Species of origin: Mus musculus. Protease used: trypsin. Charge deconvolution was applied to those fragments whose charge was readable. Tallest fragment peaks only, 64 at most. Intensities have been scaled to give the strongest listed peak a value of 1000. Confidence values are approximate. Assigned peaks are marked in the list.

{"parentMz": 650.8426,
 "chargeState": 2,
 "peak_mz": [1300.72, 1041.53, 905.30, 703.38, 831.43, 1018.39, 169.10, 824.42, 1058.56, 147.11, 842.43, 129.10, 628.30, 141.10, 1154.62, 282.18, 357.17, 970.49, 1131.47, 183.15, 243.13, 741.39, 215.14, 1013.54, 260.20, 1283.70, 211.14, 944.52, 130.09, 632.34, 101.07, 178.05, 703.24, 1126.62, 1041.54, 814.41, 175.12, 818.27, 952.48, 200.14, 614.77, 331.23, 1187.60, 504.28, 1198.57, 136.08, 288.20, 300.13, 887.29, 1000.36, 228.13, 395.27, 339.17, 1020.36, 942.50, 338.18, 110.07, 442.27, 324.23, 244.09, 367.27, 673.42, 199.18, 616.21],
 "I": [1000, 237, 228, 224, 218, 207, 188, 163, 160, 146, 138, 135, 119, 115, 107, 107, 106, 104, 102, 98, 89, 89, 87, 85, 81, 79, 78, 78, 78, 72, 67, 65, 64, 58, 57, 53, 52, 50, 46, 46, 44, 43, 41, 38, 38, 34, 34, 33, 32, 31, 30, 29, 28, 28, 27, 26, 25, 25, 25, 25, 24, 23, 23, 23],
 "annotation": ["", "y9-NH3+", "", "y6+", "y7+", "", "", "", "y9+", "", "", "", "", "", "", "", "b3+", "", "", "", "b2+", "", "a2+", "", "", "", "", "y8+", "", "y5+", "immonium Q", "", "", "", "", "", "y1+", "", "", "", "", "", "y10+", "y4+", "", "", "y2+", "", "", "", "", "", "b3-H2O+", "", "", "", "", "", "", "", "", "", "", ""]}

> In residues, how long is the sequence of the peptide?
Residues: 11.

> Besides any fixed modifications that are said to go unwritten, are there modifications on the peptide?
No, nothing to report.

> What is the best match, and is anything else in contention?
IENLQAQSELR
Estimated confidence: highly likely, 90%